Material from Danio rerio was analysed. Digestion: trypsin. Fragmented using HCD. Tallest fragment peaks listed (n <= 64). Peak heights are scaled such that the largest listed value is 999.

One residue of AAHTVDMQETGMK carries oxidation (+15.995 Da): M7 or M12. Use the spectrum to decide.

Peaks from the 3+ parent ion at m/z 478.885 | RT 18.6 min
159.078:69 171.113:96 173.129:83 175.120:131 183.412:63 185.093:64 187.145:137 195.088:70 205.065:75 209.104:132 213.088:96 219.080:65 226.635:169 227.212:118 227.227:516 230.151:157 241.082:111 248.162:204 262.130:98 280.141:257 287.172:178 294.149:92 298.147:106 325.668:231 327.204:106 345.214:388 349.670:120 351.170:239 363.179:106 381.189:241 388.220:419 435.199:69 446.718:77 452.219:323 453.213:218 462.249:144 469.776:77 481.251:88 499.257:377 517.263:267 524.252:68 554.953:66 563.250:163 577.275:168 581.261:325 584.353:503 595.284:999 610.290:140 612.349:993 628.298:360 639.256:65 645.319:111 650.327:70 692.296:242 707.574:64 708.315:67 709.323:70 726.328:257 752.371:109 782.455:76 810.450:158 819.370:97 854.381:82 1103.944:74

The answer is M12, corresponding to AAHTVDMQETGM(+15.99)K. On the basis of y4 at 452.219, y5 at 581.261 and b7 at 726.328, the site that fits is M12, not M7.

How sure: high
Peak annotations:
595.284,b6
388.220,y4-CH4SO
581.261,y5
452.219,y4
517.263,y5-CH4SO
726.328,b7
280.141,b3
692.296,y6-NH3
381.189,b4
351.170,y3
453.213,internal HTVD
287.172,y3-CH4SO
577.275,b6-H2O
563.250,y5-H2O
230.151,y2-CH4SO
462.249,b5-H2O
645.319,y6-CH4SO
363.179,b4-H2O
298.147,b6^2+
262.130,b3-H2O
294.149,y2
854.381,b8
709.323,y6
708.315,b7-H2O